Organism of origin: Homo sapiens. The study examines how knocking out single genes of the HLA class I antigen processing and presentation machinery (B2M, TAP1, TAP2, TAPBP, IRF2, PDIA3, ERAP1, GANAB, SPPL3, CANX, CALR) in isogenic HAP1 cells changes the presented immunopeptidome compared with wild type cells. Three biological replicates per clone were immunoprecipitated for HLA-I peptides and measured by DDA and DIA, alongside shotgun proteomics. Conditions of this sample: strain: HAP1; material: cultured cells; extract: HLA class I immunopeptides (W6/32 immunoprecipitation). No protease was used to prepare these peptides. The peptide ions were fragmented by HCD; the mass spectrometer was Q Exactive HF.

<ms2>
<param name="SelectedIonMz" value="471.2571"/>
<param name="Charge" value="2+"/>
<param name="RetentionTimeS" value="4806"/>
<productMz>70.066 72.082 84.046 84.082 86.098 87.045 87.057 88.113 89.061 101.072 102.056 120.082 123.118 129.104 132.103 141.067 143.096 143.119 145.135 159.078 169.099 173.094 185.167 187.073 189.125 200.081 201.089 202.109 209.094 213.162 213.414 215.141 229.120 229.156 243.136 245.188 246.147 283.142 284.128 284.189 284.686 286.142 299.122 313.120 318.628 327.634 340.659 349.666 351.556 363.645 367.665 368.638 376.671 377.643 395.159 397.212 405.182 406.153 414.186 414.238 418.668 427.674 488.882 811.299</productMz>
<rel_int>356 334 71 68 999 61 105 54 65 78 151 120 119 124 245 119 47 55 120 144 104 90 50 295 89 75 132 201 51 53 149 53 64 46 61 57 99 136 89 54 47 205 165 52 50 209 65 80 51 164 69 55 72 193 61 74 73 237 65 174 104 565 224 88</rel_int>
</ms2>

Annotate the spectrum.
86.098: imm L/I; 70.066: imm P; 72.082: imm V; 187.073: b2; 132.103: y1; 286.142: b3; 414.238: y4; 102.056: imm E; 159.078: a2; 283.142: internal-PAN; 87.057: imm N; 246.147: y2; 397.212: y4-NH3; 84.046: imm E-H2O; 229.120: y2-NH3

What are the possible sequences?
GEVLEPANL (confidence 99%)

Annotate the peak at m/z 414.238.
m/z 414.238, ion y4, the last 4 residues (PANL), charge 1+.

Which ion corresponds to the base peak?
The signal at m/z 86.098 corresponds to imm L/I, namely the immonium ion of leucine or isoleucine.

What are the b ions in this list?
b2 and b3.

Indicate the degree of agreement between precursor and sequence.
Error +13.9 ppm vs. calculated m/z 471.2506.